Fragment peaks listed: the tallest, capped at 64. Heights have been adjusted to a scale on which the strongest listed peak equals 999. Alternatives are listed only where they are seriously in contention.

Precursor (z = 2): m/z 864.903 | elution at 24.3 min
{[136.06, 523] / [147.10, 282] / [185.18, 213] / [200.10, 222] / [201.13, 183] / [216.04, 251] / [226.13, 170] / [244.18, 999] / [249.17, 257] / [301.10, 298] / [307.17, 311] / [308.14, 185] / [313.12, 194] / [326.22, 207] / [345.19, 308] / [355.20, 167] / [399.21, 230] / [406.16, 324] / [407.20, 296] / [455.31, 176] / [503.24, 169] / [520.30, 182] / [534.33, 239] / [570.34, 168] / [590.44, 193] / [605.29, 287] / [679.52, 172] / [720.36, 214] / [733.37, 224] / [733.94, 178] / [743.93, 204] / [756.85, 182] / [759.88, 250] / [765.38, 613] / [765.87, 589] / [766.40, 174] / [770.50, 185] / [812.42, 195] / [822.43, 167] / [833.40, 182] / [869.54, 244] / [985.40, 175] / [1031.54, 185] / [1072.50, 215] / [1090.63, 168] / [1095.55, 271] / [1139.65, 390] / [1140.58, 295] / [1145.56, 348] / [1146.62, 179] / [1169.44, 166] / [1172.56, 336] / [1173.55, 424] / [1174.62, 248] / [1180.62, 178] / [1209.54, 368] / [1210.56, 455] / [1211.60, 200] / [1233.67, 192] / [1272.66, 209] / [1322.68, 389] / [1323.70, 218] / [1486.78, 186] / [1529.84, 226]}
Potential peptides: {"SGVYLNDDM(+15.99)LAQVC(+57.02)K": "firm, 99%"}
Bond coverage: 9 of 14
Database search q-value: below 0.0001
From protein: Vinylacetyl-CoA Delta-isomerase (Nmar_0207, A9A1Y2)
Residues whose order the peaks leave open: S1-V3, D7-L10
Ion assignments: 147.10 (y1+) | 307.17 (y2+) | 406.16 (y3+) | 534.33 (y4+) | 605.29 (y5+) | 1095.55 (y9+) | 1209.54 (y10+) | 1322.68 (y11+) | 244.18 (b3+) | 407.20 (b4+) | 520.30 (b5+) | 812.42 (y14-H2O++) | 226.13 (b3-H2O+) | 216.04 (a3+) | 136.06 (imm(Y)) | 1323.70 (y11+ isotope)

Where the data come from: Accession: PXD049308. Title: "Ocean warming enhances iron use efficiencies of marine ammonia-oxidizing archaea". Biological source: Nitrosopumilus maritimus SCM1. Sample conditions: strain: SCM1; material: whole cells; medium: trace metal clean medium with 1 mM ammonia. Proteolysis: trypsin. The mass spectrometer was Orbitrap Fusion. Expect fragment mass errors of up to 0.5 m/z.